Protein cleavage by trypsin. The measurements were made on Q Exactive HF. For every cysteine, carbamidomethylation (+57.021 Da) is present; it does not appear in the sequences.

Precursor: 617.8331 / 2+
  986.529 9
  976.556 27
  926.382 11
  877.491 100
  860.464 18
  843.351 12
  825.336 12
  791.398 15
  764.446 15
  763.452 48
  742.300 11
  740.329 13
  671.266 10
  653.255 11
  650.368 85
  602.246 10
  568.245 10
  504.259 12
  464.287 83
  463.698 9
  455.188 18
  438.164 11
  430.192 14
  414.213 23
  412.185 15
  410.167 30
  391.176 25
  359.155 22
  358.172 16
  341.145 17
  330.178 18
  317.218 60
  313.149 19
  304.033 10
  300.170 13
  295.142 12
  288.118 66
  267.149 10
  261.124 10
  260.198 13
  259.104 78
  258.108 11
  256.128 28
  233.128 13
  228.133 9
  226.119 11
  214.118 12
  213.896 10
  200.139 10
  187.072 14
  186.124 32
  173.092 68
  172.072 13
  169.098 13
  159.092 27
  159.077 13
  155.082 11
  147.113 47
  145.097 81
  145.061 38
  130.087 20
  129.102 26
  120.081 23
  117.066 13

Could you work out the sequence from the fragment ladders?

The precursor ion (m/z 617.8331, charge 2+) has a neutral mass of 1233.652 Da.

y series, read from the C-terminus, beginning at water plus a proton (19.018):
y1 147.113: +128.095 = K
y2 260.198: +113.085 = L/I
y3 317.218: +57.020 = G
y4 464.287: +147.069 = F
y5 650.368: +186.081 = W
y6 763.452: +113.084 = L/I
y7 877.491: +114.039 = N
y8 976.556: +99.065 = V
Last y -> MH+ (whole peptide): 258.10 = maybe E + E

b series, N-terminal residue first, counted from a proton (1.007):
b2 145.061: +144.054 = possibly G + S (order not shown)
b3 259.104: +114.043 = N
b4 358.172: +99.068 = V

Together the steps give [144.054]NVNLWFGLK, with each open stretch written as its mass. Read L as L or I.

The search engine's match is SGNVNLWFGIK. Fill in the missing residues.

SG weighs 144.053, for the gap of 144.054.
Total: 1233.651 Da calculated, 1233.652 Da from the precursor.

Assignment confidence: 0.99
Peak annotations: a2 (117.07); Imm-F (120.08); y1-H2O (129.10); y1-NH3 (130.09); b2 (145.06); y1 (147.11); Imm-W (159.09); int GN (172.07); int NV-CO (186.12); int NL-CO (200.14); int NV (214.12); int NL (228.13); b3 (259.10); y2 (260.20); int LW (300.17); y3 (317.22); a4 (330.18); b4-NH3 (341.15); b4 (358.17); int WFG (391.18); int NLW (414.21); b5-NH3 (455.19); y4 (464.29); int LWFG (504.26); y5 (650.37); y6 (763.45); y7-NH3 (860.46); y7 (877.49); y8 (976.56)